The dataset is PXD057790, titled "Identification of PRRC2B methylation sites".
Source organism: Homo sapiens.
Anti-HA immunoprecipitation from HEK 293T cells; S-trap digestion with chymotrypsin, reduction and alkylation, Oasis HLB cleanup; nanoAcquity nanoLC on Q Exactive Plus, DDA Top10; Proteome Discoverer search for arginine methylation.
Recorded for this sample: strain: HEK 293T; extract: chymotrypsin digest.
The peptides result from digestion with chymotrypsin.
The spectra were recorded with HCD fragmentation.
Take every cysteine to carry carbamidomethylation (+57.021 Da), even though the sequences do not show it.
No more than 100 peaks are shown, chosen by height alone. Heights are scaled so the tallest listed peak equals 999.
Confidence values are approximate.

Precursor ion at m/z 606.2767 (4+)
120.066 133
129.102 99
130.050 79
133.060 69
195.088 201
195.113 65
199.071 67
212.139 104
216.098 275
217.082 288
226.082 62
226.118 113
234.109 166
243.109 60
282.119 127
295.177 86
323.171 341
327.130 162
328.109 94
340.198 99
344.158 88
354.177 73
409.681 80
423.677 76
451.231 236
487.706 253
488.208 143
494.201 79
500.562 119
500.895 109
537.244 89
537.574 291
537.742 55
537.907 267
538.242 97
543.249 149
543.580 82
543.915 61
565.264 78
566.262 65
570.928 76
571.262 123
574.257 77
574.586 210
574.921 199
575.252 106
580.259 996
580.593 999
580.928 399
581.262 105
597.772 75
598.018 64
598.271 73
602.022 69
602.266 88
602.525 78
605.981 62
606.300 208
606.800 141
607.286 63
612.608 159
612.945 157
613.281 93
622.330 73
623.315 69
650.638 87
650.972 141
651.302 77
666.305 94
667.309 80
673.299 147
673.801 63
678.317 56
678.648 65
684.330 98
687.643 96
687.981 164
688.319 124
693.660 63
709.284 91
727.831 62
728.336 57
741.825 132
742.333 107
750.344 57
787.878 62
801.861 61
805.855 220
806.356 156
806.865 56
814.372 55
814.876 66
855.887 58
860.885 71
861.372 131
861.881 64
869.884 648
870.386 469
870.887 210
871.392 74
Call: HGSPDQSHQVTGNHQQPPQQNT
P(correct): 0.99
Alternatives: n/a
Monoisotopic mass: 2421.0806 Da; Error: -1.2 ppm; Explained intensity: 68%; Bond coverage: 15 of 21; From protein: Caprin-1 (CAPRIN1, Q14444); Protein positions: 574-595; Taxon: Homo sapiens; Measured neutral mass: 2421.078 Da; Peptide ends: one end was not made by the enzyme; Order not shown by the fragments: H1-G2, P4-D5, Q6-S7, T11-N13, P18-Q19
Labelled peaks: y1 (120.066) | y2 (234.109) | y6 (684.330) | b2 (195.088) | b3 (282.119) | b5 (494.201) | b7 (709.284) | b8(2+) (423.677) | b9(2+) (487.706) | b10(2+) (537.244) | b13(2+) (673.299) | b14(2+) (741.825) | b15(2+) (805.855) | b15(3+) (537.574) | b16(2+) (869.884) | b16(3+) (580.259) | b17(3+) (612.608) | b19(3+) (687.643) | y2-H2O (216.098) | y2-NH3 (217.082) | y3-H2O (344.158) | y12-H2O(2+) (666.305) | b16-H2O(2+) (860.885) | b16-NH3(2+) (861.372) | prec-NH3(4+) (602.022) | int(PP) (195.113) | int(QP) (226.118) | int(QN) (243.109) | int(QPP) (323.171) | int(QQP) (354.177) | int(QQPP) (451.231) | b9(2+) 13C (488.208) | b10(2+) 13C (537.742) | b15(3+) 13C (537.907) | b15(3+) 13C2 (538.242) | b16(3+) 13C (580.593) | b16(3+) 13C2 (580.928) | b16(3+) 13C3 (581.262) | b17(3+) 13C (612.945) | b17(3+) 13C2 (613.281) | b13(2+) 13C (673.801) | b19(3+) 13C (687.981) | b19(3+) 13C2 (688.319) | b14(2+) 13C (742.333) | b15(2+) 13C (806.356) | b16-NH3(2+) 13C (861.881) | b16(2+) 13C (870.386) | b16(2+) 13C2 (870.887) | b16(2+) 13C3 (871.392)